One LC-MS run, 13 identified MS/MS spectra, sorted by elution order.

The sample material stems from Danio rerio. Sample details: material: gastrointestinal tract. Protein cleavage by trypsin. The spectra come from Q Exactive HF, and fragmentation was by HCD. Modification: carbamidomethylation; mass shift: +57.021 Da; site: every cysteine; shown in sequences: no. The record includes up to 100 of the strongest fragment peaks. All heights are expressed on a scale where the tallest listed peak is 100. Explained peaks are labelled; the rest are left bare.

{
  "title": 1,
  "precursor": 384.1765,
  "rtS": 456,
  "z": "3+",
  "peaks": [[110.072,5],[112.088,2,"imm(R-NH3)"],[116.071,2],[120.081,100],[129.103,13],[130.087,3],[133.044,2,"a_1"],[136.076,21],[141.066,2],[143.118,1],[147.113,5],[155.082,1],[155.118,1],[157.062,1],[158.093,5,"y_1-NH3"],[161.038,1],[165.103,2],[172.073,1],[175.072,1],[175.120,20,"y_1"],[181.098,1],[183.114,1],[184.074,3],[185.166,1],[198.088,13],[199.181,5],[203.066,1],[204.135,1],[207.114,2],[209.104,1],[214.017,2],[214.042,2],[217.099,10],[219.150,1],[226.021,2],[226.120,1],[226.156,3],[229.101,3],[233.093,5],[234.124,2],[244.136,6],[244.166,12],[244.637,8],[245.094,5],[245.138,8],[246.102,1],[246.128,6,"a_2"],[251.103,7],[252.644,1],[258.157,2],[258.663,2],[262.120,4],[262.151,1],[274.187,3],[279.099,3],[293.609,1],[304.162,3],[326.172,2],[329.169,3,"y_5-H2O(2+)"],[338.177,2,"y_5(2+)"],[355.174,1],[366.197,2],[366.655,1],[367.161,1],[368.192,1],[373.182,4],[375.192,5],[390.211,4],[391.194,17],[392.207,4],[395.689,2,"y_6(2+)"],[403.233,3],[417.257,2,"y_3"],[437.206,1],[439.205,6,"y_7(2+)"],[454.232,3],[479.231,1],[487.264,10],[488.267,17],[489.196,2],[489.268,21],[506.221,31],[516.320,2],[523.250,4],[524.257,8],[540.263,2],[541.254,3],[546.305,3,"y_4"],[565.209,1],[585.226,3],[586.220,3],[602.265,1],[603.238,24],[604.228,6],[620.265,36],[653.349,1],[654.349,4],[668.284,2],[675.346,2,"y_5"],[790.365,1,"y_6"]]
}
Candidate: CLSDEENKR
P(correct): 90%
Formula: C44H75N15O19S; Monoisotopic mass: 1149.5084 Da; Bonds covered: 6 of 8; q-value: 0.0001

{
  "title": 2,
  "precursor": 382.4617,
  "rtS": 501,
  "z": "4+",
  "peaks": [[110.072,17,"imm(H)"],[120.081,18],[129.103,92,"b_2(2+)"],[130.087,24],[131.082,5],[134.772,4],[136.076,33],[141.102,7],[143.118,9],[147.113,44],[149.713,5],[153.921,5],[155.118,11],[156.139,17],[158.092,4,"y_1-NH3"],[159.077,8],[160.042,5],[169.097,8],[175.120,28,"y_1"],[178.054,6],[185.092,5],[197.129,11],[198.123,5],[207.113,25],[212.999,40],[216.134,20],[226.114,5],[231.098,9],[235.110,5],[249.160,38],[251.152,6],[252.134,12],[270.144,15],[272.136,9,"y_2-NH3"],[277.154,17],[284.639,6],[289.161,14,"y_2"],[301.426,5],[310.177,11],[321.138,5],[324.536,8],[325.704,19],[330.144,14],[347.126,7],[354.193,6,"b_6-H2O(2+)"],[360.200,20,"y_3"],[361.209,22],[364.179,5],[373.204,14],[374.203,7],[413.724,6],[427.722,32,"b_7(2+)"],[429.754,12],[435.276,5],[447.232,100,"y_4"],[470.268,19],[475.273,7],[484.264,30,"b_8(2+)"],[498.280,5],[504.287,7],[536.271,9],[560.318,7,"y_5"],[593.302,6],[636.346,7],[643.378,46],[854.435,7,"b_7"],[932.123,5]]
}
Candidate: KKHETTELISANR
P(correct): 99%
Formula: C64H111N21O22; Monoisotopic mass: 1525.8213 Da; Bonds covered: 7 of 12; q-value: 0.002

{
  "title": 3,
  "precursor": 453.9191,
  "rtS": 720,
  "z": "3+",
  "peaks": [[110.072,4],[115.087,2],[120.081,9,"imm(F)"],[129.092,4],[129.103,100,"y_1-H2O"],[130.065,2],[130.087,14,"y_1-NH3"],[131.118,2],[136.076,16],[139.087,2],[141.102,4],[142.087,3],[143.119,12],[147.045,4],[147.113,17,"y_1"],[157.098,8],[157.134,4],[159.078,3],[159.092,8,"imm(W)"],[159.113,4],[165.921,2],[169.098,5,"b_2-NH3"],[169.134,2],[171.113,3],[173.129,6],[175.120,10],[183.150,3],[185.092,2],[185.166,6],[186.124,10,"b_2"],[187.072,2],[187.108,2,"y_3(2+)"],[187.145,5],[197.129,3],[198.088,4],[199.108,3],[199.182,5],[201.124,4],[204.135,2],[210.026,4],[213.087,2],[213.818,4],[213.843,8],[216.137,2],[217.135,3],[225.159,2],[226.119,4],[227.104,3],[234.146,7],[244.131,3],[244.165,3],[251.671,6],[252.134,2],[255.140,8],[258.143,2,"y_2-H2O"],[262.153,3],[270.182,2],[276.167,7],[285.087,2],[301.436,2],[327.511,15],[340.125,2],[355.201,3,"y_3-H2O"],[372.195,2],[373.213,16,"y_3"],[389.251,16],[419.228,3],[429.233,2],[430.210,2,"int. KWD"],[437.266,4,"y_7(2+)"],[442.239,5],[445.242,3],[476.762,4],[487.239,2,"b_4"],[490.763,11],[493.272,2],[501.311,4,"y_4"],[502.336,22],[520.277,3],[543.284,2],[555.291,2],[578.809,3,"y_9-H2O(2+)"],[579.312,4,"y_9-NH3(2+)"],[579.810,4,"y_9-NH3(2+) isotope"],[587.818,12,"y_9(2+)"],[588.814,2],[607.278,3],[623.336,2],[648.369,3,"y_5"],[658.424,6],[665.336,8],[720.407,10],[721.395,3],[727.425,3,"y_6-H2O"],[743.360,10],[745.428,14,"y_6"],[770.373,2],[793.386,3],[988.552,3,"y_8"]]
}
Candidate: GKWDKPFKPEK
P(correct): 99%
Formula: C65H98N16O16; Monoisotopic mass: 1358.7347 Da; Bonds covered: 8 of 10; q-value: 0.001

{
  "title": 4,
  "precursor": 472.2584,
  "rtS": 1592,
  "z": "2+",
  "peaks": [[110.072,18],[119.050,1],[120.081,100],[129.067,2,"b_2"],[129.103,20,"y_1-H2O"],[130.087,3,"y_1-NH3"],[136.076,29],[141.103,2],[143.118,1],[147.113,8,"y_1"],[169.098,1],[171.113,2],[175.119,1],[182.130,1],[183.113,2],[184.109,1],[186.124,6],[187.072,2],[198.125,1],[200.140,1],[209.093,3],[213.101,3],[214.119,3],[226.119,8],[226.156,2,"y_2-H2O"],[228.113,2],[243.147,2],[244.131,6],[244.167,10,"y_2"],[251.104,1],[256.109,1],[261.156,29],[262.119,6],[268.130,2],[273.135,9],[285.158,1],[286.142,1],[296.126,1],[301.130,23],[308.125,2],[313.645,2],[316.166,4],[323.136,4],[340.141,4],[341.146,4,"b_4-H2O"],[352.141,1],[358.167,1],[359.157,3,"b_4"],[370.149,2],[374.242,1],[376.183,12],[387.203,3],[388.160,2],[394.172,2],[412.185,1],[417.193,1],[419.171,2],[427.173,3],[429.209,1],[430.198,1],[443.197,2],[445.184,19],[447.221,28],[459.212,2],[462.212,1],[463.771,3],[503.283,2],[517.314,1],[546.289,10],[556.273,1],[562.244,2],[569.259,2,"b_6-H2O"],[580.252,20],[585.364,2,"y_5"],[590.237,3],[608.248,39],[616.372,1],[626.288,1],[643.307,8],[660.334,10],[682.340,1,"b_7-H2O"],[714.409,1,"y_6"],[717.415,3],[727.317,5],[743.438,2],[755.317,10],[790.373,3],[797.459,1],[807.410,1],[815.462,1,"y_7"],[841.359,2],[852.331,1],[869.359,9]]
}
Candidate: GATEDLIPK
P(correct): 90%
Formula: C41H70N10O15; Monoisotopic mass: 942.5022 Da; Bonds covered: 5 of 8; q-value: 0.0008
Likely interfering peptide: HYSGYFNVADNK (3+), giving y_2 261.156, b_2 301.130, y_3 376.183, b_3 388.160, b_4 445.184, y_4 447.221, y_5 546.289, b_5 608.248, y_6 660.334, b_6 755.317, b_7 869.359

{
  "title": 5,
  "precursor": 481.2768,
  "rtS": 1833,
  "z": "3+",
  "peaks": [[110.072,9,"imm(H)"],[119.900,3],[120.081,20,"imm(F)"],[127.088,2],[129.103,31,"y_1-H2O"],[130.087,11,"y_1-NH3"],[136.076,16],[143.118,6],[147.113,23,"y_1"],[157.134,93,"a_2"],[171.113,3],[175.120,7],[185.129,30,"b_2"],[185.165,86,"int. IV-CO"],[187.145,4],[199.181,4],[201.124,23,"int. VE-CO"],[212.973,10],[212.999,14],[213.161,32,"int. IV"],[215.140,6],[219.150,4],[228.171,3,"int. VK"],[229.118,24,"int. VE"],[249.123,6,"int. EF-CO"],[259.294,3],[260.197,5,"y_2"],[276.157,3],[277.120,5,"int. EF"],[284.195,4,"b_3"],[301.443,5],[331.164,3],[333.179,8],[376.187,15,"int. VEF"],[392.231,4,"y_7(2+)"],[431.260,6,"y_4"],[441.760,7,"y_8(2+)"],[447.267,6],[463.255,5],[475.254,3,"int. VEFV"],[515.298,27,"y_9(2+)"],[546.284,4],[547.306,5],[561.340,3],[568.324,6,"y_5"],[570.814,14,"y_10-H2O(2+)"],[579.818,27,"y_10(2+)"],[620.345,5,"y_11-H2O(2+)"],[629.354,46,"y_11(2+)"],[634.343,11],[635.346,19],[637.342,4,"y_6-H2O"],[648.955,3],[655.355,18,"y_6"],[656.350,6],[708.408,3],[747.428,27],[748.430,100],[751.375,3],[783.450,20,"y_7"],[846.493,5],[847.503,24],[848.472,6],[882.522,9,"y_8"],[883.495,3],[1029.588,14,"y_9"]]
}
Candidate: AIVEFVKSHGNLK
P(correct): 99%
Formula: C66H108N18O18; Monoisotopic mass: 1440.8089 Da; Bonds covered: 10 of 12; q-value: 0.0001

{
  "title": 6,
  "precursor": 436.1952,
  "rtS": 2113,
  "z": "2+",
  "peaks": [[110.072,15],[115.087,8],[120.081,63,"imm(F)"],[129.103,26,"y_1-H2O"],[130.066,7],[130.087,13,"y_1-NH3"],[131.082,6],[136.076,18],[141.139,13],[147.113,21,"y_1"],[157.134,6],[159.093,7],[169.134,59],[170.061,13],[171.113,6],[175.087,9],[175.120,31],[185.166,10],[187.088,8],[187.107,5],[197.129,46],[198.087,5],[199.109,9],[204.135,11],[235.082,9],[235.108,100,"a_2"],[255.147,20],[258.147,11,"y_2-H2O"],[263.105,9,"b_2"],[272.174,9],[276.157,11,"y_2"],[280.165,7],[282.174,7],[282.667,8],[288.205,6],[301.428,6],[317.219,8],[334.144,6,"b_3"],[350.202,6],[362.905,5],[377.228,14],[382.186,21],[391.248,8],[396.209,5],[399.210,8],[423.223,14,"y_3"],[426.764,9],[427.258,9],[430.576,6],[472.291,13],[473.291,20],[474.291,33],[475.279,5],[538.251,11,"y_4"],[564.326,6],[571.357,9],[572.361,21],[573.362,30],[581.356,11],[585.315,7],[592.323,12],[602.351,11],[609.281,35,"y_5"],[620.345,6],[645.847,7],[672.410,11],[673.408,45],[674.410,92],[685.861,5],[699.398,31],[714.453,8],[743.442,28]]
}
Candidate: DFADFEK
P(correct): 99%
Formula: C40H54N8O14; Monoisotopic mass: 870.3759 Da; Bonds covered: 5 of 6; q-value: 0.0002

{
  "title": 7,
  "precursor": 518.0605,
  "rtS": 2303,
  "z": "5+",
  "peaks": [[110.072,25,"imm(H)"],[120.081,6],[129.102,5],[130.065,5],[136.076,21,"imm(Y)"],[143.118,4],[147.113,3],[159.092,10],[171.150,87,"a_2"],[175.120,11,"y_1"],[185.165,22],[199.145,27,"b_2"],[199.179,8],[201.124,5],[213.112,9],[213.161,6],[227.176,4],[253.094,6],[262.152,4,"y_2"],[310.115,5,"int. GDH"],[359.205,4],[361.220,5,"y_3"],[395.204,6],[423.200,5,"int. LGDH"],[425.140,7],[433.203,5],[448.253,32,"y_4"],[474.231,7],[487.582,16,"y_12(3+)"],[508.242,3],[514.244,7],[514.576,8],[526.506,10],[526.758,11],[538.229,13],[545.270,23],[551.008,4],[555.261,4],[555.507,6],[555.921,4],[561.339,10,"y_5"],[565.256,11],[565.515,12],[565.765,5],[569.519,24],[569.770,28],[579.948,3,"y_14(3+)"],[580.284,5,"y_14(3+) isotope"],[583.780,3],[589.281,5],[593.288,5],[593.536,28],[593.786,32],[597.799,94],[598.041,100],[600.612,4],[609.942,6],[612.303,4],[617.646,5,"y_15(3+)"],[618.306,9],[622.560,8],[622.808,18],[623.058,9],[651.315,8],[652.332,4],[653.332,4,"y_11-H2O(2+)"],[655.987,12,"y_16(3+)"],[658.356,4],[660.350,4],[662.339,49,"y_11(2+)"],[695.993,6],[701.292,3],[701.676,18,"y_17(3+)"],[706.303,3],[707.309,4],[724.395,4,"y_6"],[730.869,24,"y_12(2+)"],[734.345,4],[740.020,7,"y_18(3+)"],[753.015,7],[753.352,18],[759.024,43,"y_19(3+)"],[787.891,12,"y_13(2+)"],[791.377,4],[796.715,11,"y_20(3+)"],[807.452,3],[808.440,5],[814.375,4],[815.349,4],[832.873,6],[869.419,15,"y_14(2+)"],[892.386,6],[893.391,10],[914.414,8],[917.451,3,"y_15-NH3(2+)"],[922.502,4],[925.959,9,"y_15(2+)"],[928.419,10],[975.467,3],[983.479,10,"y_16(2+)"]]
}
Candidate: VVLGDHDIYNHEGREQYISVSR
P(correct): 99%
Formula: C112H172N34O37; Monoisotopic mass: 2585.2623 Da; Bonds covered: 16 of 21; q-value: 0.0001

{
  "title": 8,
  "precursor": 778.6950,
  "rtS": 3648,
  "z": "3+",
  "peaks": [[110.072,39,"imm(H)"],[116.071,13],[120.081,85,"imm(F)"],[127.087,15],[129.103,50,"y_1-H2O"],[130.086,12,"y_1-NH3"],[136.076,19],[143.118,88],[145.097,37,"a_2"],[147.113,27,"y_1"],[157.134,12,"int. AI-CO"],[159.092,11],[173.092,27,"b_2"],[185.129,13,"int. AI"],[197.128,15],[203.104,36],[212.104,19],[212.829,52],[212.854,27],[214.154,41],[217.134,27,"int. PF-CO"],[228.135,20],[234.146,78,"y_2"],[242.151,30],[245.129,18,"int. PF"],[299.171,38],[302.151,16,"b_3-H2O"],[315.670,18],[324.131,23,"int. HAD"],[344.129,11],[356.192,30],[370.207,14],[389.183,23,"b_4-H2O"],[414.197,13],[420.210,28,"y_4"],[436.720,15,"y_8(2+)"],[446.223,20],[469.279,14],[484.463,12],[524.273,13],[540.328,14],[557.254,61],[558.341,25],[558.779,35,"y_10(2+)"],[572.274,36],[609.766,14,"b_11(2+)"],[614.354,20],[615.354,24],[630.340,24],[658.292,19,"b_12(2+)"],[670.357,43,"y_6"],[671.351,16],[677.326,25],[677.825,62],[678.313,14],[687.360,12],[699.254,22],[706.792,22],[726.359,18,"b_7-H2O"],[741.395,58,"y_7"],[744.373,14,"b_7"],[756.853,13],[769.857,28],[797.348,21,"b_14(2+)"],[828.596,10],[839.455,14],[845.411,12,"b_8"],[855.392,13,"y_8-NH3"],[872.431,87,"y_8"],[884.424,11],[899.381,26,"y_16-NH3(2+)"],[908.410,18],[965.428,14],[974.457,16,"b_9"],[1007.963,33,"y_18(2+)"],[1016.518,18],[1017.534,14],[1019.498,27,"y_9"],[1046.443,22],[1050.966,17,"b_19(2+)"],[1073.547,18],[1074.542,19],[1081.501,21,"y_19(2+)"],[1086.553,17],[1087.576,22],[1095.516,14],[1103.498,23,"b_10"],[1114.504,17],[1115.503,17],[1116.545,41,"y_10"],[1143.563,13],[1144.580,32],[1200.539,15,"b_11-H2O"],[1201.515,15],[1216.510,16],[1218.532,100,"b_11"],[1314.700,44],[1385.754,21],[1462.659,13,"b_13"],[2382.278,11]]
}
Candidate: ATFSISHTEEDPFMAIHADSK
P(correct): 99%
Formula: C102H152N26O35S; Monoisotopic mass: 2333.0634 Da; Bonds covered: 14 of 20; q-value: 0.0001

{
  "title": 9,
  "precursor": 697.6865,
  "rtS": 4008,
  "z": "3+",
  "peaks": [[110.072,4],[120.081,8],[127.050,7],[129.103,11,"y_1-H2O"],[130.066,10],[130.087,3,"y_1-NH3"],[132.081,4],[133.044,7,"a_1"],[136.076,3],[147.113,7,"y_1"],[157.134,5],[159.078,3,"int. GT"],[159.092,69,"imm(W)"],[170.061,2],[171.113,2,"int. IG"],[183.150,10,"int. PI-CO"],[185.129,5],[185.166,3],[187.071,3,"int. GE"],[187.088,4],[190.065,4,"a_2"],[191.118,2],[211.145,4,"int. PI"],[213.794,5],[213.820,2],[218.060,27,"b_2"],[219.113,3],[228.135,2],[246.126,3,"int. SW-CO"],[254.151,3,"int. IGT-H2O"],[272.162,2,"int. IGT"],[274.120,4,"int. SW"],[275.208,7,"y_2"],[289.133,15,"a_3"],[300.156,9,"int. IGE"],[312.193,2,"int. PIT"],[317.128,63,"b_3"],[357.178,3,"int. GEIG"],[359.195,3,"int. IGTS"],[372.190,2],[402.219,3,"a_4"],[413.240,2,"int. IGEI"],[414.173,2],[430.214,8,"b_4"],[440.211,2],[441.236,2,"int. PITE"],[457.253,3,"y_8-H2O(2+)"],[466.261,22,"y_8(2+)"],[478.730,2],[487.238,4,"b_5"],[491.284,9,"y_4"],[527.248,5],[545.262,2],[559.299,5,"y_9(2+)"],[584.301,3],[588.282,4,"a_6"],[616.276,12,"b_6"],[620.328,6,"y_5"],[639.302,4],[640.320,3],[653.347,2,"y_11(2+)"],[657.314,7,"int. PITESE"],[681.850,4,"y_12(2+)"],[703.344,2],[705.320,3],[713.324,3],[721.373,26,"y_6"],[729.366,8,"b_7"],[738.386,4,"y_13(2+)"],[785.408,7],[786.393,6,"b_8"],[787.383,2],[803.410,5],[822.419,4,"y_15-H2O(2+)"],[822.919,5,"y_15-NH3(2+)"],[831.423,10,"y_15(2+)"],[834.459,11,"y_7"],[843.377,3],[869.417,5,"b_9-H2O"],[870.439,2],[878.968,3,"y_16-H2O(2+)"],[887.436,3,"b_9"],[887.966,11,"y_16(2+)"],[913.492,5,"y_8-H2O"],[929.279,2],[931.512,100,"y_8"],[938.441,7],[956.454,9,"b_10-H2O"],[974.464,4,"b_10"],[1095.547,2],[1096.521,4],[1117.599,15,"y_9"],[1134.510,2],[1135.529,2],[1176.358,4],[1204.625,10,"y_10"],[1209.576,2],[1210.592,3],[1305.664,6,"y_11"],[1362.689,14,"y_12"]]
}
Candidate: CGVIGEIGTSWPITESEKK
P(correct): 99%
Formula: C91H147N23O31S; Monoisotopic mass: 2090.0354 Da; Bonds covered: 16 of 18; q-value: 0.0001

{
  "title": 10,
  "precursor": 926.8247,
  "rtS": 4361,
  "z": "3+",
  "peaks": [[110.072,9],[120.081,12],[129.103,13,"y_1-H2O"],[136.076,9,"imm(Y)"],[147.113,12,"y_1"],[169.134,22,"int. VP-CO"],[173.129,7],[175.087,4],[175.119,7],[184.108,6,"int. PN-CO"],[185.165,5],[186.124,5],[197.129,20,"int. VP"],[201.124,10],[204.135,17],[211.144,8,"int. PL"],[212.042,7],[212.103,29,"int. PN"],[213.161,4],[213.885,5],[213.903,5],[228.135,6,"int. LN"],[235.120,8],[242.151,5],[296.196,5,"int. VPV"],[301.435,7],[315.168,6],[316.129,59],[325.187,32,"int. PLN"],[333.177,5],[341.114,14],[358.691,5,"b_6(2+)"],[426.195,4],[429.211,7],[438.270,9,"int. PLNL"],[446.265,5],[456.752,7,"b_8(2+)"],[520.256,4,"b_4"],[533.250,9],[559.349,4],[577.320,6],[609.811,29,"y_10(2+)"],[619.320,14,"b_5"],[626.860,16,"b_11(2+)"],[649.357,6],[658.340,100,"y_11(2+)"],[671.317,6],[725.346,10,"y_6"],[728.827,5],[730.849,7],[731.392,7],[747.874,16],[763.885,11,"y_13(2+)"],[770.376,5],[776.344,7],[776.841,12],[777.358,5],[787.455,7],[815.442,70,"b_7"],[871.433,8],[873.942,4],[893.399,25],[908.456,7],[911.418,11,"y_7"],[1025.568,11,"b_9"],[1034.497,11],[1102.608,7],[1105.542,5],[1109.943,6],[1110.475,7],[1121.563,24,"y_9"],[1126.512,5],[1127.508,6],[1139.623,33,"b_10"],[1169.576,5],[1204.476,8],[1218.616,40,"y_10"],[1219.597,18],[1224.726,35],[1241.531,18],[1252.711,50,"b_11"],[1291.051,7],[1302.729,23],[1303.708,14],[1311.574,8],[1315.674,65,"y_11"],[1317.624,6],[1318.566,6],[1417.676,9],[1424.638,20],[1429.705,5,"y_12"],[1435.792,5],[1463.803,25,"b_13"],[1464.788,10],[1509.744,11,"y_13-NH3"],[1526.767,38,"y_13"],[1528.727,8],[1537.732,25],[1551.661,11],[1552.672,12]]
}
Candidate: ARYEVPVPLNLPNPPPLWGEQTYK
P(correct): 99%
Formula: C131H196N32O35; Monoisotopic mass: 2777.4541 Da; Bonds covered: 15 of 23; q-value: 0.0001

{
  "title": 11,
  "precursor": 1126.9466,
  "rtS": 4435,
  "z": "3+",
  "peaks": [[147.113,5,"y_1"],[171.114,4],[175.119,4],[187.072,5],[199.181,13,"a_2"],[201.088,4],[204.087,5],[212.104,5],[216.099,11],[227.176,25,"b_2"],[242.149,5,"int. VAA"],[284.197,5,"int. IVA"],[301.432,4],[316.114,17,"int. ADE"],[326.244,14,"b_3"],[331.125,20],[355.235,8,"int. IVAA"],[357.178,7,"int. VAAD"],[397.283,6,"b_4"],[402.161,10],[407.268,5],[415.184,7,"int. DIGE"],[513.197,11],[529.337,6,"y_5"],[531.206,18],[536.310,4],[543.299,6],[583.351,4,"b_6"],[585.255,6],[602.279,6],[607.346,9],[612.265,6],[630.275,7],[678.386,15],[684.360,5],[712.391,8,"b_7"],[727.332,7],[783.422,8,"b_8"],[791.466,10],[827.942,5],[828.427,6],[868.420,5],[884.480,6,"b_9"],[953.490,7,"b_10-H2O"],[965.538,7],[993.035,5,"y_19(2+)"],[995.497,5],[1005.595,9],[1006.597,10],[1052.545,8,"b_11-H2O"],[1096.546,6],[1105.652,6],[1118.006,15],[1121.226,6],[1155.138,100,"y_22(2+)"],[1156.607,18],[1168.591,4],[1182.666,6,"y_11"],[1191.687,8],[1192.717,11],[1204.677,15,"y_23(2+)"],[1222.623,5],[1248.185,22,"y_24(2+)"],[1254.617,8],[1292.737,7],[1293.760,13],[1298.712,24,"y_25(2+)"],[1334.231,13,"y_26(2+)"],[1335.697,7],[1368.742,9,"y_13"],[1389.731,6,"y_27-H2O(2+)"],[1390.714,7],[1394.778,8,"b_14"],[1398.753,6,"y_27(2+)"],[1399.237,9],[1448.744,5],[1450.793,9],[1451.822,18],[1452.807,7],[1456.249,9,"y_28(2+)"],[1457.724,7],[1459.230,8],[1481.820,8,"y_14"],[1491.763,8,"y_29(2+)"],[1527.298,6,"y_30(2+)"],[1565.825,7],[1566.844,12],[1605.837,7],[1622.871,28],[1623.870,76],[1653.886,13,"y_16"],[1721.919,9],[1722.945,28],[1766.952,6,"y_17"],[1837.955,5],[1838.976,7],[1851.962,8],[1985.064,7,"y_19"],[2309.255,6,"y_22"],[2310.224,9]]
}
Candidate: IIVAADEATSVPNIFAIGDIGEGRPELTPTAIK
P(correct): 99%
Formula: C151H248N38O49; Monoisotopic mass: 3377.8082 Da; Bonds covered: 18 of 32; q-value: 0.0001
Likely interfering peptide: SQDAEVGDGTTSVTLLAAEFLK (2+), giving b_2 216.099, b_3 331.125, b_4 402.161, y_3 407.268, b_5 531.206, y_4 536.310, y_5 607.346, b_6 630.275, y_6 678.386, y_7 791.466, y_9 1005.595, y_16 1622.871

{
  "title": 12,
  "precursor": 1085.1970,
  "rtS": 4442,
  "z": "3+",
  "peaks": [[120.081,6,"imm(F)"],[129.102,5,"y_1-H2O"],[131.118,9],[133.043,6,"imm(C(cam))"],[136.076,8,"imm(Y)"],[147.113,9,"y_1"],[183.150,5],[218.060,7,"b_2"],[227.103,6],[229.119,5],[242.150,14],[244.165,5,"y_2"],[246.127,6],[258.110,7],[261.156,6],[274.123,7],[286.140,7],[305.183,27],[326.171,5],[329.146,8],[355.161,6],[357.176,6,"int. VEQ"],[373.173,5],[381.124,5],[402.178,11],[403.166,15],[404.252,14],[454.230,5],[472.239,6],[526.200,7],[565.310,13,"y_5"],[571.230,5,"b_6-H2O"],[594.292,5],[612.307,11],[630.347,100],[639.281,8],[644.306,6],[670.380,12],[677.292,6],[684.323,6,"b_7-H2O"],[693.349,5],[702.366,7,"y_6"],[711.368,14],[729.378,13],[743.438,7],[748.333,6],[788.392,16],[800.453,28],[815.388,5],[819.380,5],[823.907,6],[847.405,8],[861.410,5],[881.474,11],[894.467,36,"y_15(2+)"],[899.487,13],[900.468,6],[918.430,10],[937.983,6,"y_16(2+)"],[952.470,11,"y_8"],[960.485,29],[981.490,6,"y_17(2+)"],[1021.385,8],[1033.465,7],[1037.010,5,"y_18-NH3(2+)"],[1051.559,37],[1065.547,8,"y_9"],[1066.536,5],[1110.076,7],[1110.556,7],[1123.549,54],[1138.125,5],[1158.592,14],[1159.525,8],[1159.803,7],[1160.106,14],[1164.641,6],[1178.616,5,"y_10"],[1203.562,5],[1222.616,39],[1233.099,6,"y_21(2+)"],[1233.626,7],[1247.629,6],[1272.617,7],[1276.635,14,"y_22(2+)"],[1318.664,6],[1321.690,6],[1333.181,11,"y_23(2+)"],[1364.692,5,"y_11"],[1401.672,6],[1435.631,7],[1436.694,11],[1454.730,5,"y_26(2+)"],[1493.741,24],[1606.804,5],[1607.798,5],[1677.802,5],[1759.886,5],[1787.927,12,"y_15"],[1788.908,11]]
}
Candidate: GCQGSVLSFVEQSSPPQTWLLYSHPSHPK
P(correct): 99%
Formula: C146H217N39O44S; Monoisotopic mass: 3252.5662 Da; Bonds covered: 16 of 28; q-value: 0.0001

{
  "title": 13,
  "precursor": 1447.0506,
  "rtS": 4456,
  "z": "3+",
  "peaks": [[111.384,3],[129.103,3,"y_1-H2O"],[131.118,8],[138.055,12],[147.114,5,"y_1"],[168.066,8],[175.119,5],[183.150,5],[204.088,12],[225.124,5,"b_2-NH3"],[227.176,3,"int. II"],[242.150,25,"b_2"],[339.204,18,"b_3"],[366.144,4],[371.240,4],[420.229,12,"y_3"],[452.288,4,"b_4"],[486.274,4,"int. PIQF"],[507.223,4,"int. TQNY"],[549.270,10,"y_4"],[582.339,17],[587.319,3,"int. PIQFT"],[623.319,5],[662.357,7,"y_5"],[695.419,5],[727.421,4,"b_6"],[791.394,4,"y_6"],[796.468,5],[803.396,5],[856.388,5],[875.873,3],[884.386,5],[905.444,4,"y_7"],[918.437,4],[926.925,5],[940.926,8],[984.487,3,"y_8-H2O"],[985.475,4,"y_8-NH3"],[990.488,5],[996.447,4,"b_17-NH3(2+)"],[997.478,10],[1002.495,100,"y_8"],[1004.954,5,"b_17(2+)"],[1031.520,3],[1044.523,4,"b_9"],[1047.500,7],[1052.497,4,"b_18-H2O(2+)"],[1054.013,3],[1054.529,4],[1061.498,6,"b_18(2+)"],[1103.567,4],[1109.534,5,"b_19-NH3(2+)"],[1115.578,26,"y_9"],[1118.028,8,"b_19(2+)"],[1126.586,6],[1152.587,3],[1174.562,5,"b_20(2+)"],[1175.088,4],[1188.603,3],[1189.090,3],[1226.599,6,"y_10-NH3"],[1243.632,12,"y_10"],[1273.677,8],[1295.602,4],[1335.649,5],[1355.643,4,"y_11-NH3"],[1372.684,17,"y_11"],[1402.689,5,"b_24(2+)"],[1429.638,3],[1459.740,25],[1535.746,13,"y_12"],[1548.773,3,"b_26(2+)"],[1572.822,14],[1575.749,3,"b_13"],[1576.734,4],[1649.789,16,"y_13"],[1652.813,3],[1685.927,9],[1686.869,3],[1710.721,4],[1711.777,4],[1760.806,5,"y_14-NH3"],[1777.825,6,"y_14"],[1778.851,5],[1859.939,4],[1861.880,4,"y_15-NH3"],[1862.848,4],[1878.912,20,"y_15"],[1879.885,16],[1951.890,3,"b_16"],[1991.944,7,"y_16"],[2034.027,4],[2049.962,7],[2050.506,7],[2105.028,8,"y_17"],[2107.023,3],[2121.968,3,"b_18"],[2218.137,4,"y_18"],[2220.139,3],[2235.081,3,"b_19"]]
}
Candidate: IQPIQFTTDCKDQNFDGIILITQNYEQLPNELECLK
P(correct): 99%
Formula: C191H300N48O63S2; Monoisotopic mass: 4338.1188 Da; Bonds covered: 25 of 35; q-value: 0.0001